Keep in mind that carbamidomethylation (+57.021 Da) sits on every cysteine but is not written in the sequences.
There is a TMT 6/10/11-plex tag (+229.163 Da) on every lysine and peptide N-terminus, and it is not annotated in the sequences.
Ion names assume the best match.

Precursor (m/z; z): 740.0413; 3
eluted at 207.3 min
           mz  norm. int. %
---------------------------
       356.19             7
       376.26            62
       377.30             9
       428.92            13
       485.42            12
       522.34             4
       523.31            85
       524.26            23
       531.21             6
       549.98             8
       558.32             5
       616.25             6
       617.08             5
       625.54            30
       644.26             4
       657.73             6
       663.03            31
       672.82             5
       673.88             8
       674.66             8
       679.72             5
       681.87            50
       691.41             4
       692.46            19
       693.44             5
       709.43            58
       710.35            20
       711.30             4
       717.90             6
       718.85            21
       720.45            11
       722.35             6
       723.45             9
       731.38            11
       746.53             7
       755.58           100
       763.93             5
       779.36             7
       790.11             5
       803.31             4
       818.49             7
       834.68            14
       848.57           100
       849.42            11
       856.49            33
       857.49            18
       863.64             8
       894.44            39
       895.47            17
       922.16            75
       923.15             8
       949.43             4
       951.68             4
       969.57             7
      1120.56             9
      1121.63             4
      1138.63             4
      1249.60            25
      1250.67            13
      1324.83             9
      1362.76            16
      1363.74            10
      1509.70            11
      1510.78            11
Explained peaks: 755.58 b11^2, 848.57 b12^2, 523.31 y2, 922.16 b13^2, 376.26 y1, 709.43 y3, 681.87 b10^2, 894.44 b6, 856.49 y4, 663.03 y8^2, 625.54 b9^2, 1249.60 b9, 524.26 y2 13C, 710.35 y3 13C, 692.46 b4 or y3-NH3, 857.49 y4 13C, 895.47 b6 13C, 1362.76 b10, 428.92 y4^2, 1250.67 b9 13C, 485.42 y5^2, 720.45 y9^2, 1510.78 b11 13C, 1509.70 b11, 1363.74 b10 13C, 1120.56 b8, 1324.83 y8, 377.30 y1 13C, 549.98 y6^2, 969.57 y5, 779.36 b5, 746.53 b11-H2O^2, 672.82 b10-H2O^2, 763.93 y10^2, 1121.63 b8 13C, 691.41 y3-H2O, 522.34 b2
Rank 1: EYGISDPEEIM[Oxidation]WFK
How sure: confident
Chemical formula: C97[13C]8H154N18[15N]2O30S; Monoisotopic mass: 2217.1070 Da; Matched intensity: 83%; Residues the ladder does not order: E1-Y2, G3-I4, P7-E8

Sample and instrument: Sample species: Rattus norvegicus. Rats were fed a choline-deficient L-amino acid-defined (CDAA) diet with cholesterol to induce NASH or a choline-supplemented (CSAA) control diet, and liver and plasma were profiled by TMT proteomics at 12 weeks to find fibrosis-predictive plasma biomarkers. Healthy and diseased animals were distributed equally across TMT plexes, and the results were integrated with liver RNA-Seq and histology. Conditions of this sample: strain: Han Wistar (RjHan:WI); time: 12 weeks on diet; diet: CDAA and CSAA animals mixed in one TMT plex. Cleaved with trypsin. MS instrument: Orbitrap Fusion Lumos | fragmentation: CID. MS2 resolution: low (0.5 m/z tolerance).